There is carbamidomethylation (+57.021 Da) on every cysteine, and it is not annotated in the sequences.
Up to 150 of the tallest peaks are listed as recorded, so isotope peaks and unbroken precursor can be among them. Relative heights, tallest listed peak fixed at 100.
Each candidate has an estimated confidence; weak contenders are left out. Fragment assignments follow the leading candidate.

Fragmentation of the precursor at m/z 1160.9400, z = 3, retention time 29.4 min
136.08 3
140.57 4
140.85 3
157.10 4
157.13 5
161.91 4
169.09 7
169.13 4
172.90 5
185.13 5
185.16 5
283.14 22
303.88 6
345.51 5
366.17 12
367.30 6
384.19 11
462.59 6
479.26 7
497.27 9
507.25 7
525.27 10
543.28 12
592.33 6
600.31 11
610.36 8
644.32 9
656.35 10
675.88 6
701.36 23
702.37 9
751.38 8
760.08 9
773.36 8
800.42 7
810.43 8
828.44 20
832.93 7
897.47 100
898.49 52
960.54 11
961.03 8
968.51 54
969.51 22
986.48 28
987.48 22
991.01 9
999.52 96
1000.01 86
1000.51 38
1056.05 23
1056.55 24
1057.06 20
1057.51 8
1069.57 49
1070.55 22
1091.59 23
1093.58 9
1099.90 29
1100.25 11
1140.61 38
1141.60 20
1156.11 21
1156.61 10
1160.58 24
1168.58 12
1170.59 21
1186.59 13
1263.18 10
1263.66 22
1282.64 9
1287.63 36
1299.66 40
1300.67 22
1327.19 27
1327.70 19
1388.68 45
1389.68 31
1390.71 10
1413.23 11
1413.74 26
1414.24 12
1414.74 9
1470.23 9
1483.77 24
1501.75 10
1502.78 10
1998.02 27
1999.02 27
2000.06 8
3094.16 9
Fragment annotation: y6 (600.31), y7 +T (701.36), y8 +V (800.42), y9 +P (897.47), y10 +A (968.51), y11 +T (1069.57), y12 +A (1140.61), y13 +M(+15.99) (1287.63), y13++ (644.32), y14 +T (1388.68), y15 +L (1501.75), y15++ (751.38), y20 (1998.02), y20++ (999.52), y21++ +L (1056.05), y23++ +SI (1156.11), y26++ +ENV (1327.19), y28++ +TA (1413.23), b2 +IA (185.13), b6 (543.28), b7 +I (656.35), b9 +TA (828.44), b12 +ENV (1170.59), y15-H2O (1483.77), y20-NH3++ (991.01), b6-H2O (525.27), b9-H2O (810.43), a2 (157.13), internal PGQ (283.14), internal PGQT (384.19), internal PGQTL (497.27), internal PGQTLL (610.36), y10 M+1 (969.51), y21++ M+1 (1056.55), y21++ M+2 (1057.06), y23++ M+1 (1156.61), y26++ M+1 (1327.70), y14 M+1 (1389.68), y20 M+1 (1999.02)
Proposed sequence: IAPSSSITAENVSILPGQTLLTM(+15.99)ATAPVTGTTGHK
P(correct): 98%
Other possibilities: none found
Theoretical neutral mass: 3479.8181 Da
Precursor mass error: -5.7 ppm
Source protein: Retinoblastoma-like protein 1 (RBL1, P28749)
Neutral mass: 3479.798 Da
Order not fixed by the main ion series: I1-A2, P3-S6, T8-A9, E10-V12, S13-I14, P16-L20, G30-K35

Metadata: This sample is of Homo sapiens origin. Digest: trypsin. MS/MS fragmentation: HCD.